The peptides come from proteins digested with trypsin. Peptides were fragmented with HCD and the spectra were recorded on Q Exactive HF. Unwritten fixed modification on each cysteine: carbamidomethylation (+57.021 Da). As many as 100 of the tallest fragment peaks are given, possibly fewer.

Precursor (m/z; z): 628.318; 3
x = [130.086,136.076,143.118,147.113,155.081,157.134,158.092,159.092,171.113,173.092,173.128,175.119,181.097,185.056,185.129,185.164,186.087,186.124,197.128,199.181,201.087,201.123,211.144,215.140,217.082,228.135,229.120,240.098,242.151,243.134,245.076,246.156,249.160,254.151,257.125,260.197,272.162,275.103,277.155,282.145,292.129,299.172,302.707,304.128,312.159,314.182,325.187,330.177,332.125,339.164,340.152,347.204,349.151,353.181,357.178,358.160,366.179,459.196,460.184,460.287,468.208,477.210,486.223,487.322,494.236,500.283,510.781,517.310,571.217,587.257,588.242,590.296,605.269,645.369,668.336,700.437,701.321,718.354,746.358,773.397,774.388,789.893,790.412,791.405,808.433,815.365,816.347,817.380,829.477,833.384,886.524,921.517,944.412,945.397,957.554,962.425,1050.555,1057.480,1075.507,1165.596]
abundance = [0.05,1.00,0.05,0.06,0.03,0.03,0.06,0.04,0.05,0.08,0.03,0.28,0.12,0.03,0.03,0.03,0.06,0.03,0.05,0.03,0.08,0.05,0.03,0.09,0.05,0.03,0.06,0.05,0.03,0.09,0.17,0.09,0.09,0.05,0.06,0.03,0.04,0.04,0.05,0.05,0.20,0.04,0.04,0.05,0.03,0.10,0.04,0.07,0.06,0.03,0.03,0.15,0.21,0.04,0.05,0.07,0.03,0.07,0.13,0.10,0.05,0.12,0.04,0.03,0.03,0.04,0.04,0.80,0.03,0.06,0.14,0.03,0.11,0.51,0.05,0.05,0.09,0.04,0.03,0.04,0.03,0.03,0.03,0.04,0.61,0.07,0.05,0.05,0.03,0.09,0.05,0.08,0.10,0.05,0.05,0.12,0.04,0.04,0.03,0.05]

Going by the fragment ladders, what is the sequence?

The precursor has m/z 628.318 and charge 3+, which gives a neutral mass of 1881.932 Da.

y series (read from the C-terminus; start 19.018, water plus a proton):
y1 175.119: +156.101 = R
y2 246.156: +71.037 = A
y3 347.204: +101.048 = T
y4 460.287: +113.083 = L/I
y5 517.310: +57.023 = G
y6 645.369: +128.059 = Q
y7 808.433: +163.064 = Y
y8 921.517: +113.084 = L/I
y9 1050.555: +129.038 = E
y10 1165.596: +115.041 = D
Going from the last y ion to the whole peptide (MH+): 717.34 = a stretch of undetermined residues

With a proton (1.007) as the starting point, the b ladder from the N-terminus reads:
b2 186.087: +185.080 = a gap, perhaps A + N, or G + Q
b3 349.151: +163.064 = Y
b4 477.210: +128.059 = Q
b5 605.269: +128.059 = Q
b6 718.354: +113.085 = L/I
b7 833.384: +115.030 = D
b8 962.425: +129.041 = E
b9 1075.507: +113.082 = L/I

That gives [gap 185.080]YQQLDELYQGLTAR; these steps do not settle the rest. L stands for leucine or isoleucine, which have the same mass.

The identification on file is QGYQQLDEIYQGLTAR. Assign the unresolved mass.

185.080 Da is QG, whose residues add up to 185.080.
The whole peptide comes to 1881.922 Da, against 1881.932 measured.

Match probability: 99%
Interpreted peaks: y1 (175.12) | y2 (246.16) | y3 (347.20) | y4 (460.29) | y5 (517.31) | y6 (645.37) | y7 (808.43) | y8 (921.52) | y9 (1050.56) | y10 (1165.60) | b2 (186.09) | b3 (349.15) | b4 (477.21) | b5 (605.27) | b6 (718.35) | b7 (833.38) | b8 (962.43) | b9 (1075.51) | y3-NH3 (330.18) | y5-NH3 (500.28) | y6-H2O^2 (314.18) | y7-NH3 (791.41) | b3-NH3 (332.13) | b4-H2O (459.20) | b4-NH3 (460.18) | b5-H2O (587.26) | b5-NH3 (588.24) | b6-NH3 (701.32) | b7-H2O (815.37) | b7-NH3 (816.35) | b8-H2O (944.41) | b8-NH3 (945.40) | a2 (158.09) | int. GL-CO (143.12) | int. TA-H2O (155.08) | int. GL (171.11) | int. TA (173.09) | int. LT-H2O (197.13) | int. LD-CO (201.12) | int. LT (215.14) | int. DE-CO (217.08) | int. LD (229.12) | int. QL (242.15) | int. EI (243.13) | int. DE (245.08) | int. IY-CO (249.16) | int. GLT-H2O (254.15) | int. QQ (257.13) | int. GLT (272.16) | int. IY (277.16) | int. YQ (292.13) | int. QGL (299.17) | int. LDE-H2O (340.15) | int. QLD (357.18) | int. LDE (358.16) | int. QLDE (486.22) | immonium Y (136.08)